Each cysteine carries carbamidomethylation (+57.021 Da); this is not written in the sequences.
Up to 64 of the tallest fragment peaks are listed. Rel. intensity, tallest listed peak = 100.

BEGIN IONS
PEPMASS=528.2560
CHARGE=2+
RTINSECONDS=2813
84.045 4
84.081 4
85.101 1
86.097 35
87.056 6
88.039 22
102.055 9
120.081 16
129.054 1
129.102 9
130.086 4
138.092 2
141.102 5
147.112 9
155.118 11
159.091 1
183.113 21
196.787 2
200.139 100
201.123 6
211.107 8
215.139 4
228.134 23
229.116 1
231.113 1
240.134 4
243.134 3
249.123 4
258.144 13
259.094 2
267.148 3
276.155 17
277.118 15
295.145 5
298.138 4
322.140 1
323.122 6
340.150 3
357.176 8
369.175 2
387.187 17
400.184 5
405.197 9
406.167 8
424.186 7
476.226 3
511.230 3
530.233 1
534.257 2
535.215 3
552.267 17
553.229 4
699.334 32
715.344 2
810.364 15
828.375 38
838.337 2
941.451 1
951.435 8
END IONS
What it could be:
1. NLEFFEEK (confidence 0.99)
Chemical formula: C49H70N10O16
Calculated monoisotopic mass: 1054.4971 Da
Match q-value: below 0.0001
Peak labels: 84.045 = E-18 immonium; 84.081 = K-17 immonium; 86.097 = L/I immonium; 87.056 = a1; 102.055 = E immonium; 120.081 = F immonium; 129.102 = y1-18; 130.086 = y1-17; 147.112 = y1; 200.139 = a2; 211.107 = b2-17; 215.139 = internal LE-28; 228.134 = b2; 243.134 = internal LE; 249.123 = internal EF-28; 258.144 = y2-18; 259.094 = internal EE; 267.148 = internal FF-28; 276.155 = y2; 277.118 = internal EF; 295.145 = internal FF; 340.150 = b3-17; 357.176 = b3; 387.187 = y3-18; 405.197 = y3; 424.186 = internal EFF; 534.257 = y4-18; 552.267 = y4; 553.229 = internal EFFE; 699.334 = y5; 810.364 = y6-18; 828.375 = y6; 941.451 = y7

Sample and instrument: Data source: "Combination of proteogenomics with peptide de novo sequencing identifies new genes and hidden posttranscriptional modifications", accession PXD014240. The sample was obtained from Sordaria macrospora. Conditions of this sample: strain: R19027 (wild type); genotype: wild type; genome: PRJNA391581; material: mycelium; time: 7 days; medium: BMM liquid medium; method: trypsin digestion, pH 8. Cleaved with trypsin.